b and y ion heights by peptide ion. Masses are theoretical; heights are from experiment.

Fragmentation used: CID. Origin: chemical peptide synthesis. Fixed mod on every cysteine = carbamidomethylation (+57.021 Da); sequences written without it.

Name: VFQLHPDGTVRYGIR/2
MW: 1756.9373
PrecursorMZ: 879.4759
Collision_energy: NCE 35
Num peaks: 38
247.144 2 b2
288.203 4 y2
345.224 9 y3
375.203 59 b3
419.216 1 b7(2+)
447.727 1 b8(2+)
461.267 30 y8(2+)
488.287 33 b4
498.251 7 b9(2+)
508.288 42 y4
518.780 5 y9(2+)
567.307 25 y10(2+)
625.346 314 b5
635.836 44 y11(2+)
664.389 8 y5
692.378 38 y12(2+)
707.367 3 b12(2+)
722.398 17 b6
735.878 10 b13(2+)
756.408 32 y13(2+)
763.457 8 y6
792.420 32 b14(2+)
829.942 19 y14(2+)
837.425 784 b7
864.505 10 y7
894.447 3 b8
921.526 999 y8
995.495 4 b9
1036.553 13 y9
1094.563 9 b10
1133.606 83 y10
1250.664 26 b11
1270.665 10 y11
1383.749 2 y12
1413.727 6 b12
1470.749 6 b13
1511.808 2 y13
1583.833 52 b14

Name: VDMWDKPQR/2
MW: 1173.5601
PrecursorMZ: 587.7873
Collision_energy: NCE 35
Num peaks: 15
175.119 315 y1
215.103 36 b2
303.178 677 y2
322.180 9 y5(2+)
346.143 2 b3
388.176 21 b6(2+)
415.219 15 y6(2+)
436.702 6 b7(2+)
480.740 4 y7(2+)
532.222 999 b4
538.253 15 y8(2+)
643.352 70 y5
829.432 3 y6
872.397 368 b7
1000.456 255 b8

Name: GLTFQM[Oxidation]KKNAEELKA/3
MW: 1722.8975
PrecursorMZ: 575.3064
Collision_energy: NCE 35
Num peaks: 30
166.121 1 y3(2+)
171.113 25 b2
218.150 107 y2
272.160 67 b3
295.163 21 y5(2+)
331.234 213 y3
419.229 30 b4
451.751 212 y8(2+)
460.277 117 y4
475.760 83 b8(2+)
532.781 325 b9(2+)
547.287 212 b5
568.300 89 b10(2+)
589.316 101 y10(2+)
589.319 101 y5
632.821 109 b11(2+)
653.345 106 y11(2+)
660.356 79 y6
697.343 808 b12(2+)
726.879 587 y12(2+)
753.885 355 b13(2+)
774.399 53 y7
777.403 999 y13(2+)
817.932 186 b14(2+)
822.418 19 b7
902.494 35 y8
950.513 30 b8
1030.589 3 y9
1135.593 14 b10
1393.678 1 b12

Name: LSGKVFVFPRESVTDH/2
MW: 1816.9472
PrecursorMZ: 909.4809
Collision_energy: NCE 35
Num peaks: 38
271.104 12 y2
372.151 34 y3
386.240 63 b4
471.220 11 y4
485.308 157 b5
488.287 6 b9(2+)
544.262 3 y9(2+)
558.252 26 y5
566.337 4 b10(2+)
593.796 3 y10(2+)
632.377 117 b6
667.330 12 y11(2+)
674.375 6 b12(2+)
687.294 18 y6
716.865 10 y12(2+)
723.909 14 b13(2+)
731.445 278 b7
774.433 34 b14(2+)
780.912 27 y13(2+)
809.423 61 y14(2+)
831.946 999 b15(2+)
843.396 33 y7
852.939 63 y15(2+)
878.513 253 b8
940.448 329 y8
975.566 10 b9
1087.517 439 y9
1131.667 18 b10
1186.585 165 y10
1260.710 45 b11
1333.654 312 y11
1347.742 13 b12
1432.722 113 y12
1446.810 69 b13
1547.858 32 b14
1560.817 3 y13
1617.838 3 y14
1662.885 185 b15

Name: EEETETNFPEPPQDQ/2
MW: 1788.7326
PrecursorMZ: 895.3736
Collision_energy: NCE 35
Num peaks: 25
259.092 1 b2
262.103 1 y2
388.135 12 b3
390.162 4 y3
487.215 17 y4
489.183 11 b4
584.267 999 y5
618.225 96 b5
713.310 16 y6
719.273 55 b6
810.363 866 y7
833.316 254 b7
957.431 538 y8
980.384 524 b8
1071.474 103 y9
1077.437 15 b9
1172.522 220 y10
1206.480 717 b10
1301.564 22 y11
1303.532 6 b11
1400.585 7 b12
1402.612 17 y12
1528.644 25 b13
1531.655 1 y13
1643.671 19 b14

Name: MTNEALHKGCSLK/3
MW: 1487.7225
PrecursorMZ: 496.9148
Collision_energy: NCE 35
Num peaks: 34
147.113 3 y1
174.118 1 y3(2+)
233.095 63 b2
254.133 1 y4(2+)
260.197 2 y2
282.644 1 y5(2+)
346.692 23 y6(2+)
347.138 23 b3
347.229 23 y3
399.184 5 b7(2+)
415.221 31 y7(2+)
463.232 25 b8(2+)
471.763 23 y8(2+)
476.181 38 b4
507.260 64 y4
507.282 64 y9(2+)
547.218 6 b5
564.281 51 y5
571.758 56 b10(2+)
571.803 56 y10(2+)
615.274 10 b11(2+)
628.824 999 y11(2+)
660.302 4 b6
671.816 43 b12(2+)
679.348 696 y12(2+)
692.376 21 y6
797.361 8 b7
829.435 13 y7
925.456 1 b8
942.519 5 y8
1013.556 3 y9
1142.508 1 b10
1142.599 1 y10
1229.540 1 b11